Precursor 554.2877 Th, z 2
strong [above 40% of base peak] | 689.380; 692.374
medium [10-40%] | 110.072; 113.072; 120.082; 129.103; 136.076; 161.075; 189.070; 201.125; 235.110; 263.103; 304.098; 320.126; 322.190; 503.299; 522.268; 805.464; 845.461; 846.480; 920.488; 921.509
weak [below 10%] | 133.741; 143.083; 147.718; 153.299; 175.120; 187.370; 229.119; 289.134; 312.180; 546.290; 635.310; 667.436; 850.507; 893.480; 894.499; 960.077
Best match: DFGVWSAAVR - 99%
Explained intensity: 27%
Bond coverage: 5 of 9
From protein: Spo11/DNA topoisomerase VI subunit A (DEACI_0472, A0A8S0WY96)
Stretches of unproven order: D1-F2, S6-V9
Assigned peaks: [(120.082, "imm F"), (175.120, "y1"), (235.110, "a2"), (263.103, "b2"), (320.126, "b3"), (503.299, "y5"), (689.380, "y6"), (845.461, "y8")]
Probably mixed in: GMDIGLAEFR [z=2] - b2 189.070, b3 304.098, y2 322.190, y4 522.268, y6 692.374, y7 805.464, y8 920.488

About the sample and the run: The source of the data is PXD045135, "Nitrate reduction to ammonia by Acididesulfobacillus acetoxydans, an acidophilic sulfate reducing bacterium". The biological source of the sample is Acididesulfobacillus acetoxydans. Conditions of this sample: strain: DSM 29876; material: cells; medium: anoxic basal medium with glycerol and yeast extract; time: mid-exponential phase; treatment: nitrate as electron acceptor (20 mM nitrate). Cleavage enzyme: trypsin. Spectra from Orbitrap Exploris 480, fragmentation method HCD.